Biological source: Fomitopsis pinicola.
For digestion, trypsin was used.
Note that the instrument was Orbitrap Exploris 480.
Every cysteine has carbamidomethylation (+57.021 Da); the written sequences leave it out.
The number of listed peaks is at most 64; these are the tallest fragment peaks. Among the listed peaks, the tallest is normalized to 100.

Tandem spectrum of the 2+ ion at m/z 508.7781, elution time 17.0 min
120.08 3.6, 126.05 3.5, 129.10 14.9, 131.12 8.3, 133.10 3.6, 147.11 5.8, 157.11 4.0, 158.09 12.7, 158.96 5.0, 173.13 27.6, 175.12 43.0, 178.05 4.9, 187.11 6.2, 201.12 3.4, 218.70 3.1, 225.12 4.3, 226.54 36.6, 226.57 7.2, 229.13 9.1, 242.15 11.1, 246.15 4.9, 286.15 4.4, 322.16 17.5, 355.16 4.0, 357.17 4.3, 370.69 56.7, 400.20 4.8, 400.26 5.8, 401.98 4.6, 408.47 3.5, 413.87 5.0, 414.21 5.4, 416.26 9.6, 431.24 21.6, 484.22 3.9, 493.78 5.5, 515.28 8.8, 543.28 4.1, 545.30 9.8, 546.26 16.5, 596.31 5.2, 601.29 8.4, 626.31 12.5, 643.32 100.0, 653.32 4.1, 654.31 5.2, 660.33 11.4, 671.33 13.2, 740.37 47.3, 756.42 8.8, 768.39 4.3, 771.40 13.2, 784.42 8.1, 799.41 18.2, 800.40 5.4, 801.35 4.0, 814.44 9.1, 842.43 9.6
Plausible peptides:
1. SIRDEVAAR (0.99)
Elemental formula: C41H73N15O15 | Theoretical neutral mass: 1015.5411 Da | Matched intensity: 32% | Bonds covered: 6 of 8 | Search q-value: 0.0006 | Observed mass: 1015.542 Da
What each peak is: 157.11 = y_1-H2O; 158.09 = y_1-NH3; 173.13 = a_2; 175.12 = y_1; 201.12 = b_2; 229.13 = y_2-NH3; 242.15 = internal VAA; 246.15 = y_2; 322.16 = y_6-NH3++; 400.20 = y_7-NH3++; 416.26 = y_4; 545.30 = y_5; 601.29 = b_5; 660.33 = y_6; 771.40 = b_7; 799.41 = y_7-NH3; 814.44 = a_8; 842.43 = b_8